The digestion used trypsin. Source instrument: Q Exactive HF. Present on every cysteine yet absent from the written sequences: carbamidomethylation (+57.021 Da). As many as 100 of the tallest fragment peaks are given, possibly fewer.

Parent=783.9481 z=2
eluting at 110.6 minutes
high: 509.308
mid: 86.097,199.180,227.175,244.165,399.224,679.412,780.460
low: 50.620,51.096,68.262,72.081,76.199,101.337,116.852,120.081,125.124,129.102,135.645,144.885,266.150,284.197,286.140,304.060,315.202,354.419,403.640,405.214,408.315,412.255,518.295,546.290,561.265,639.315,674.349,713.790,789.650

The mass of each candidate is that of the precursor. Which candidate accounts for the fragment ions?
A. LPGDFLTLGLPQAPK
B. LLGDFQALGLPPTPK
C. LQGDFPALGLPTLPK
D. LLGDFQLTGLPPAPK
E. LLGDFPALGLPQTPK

D, which is LLGDFQLTGLPPAPK. Matched fragment ions of the b and y series: 3 for A, 6 for B, 2 for C, 11 for D and 5 for E.

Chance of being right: 0.99
Labelled peaks: y5 509.308 | a2 199.180 | y2 244.165 | imm. L/I 86.097 | b2 227.175 | b4 399.224 | y8 780.460 | y7 679.412 | y4 412.255 | b6 674.349 | imm. F 120.081 | b5 546.290 | b3 284.197 | y3 315.202 | internal LGD 286.140 | internal PPA 266.150 | a5 518.295 | y1-H2O 129.102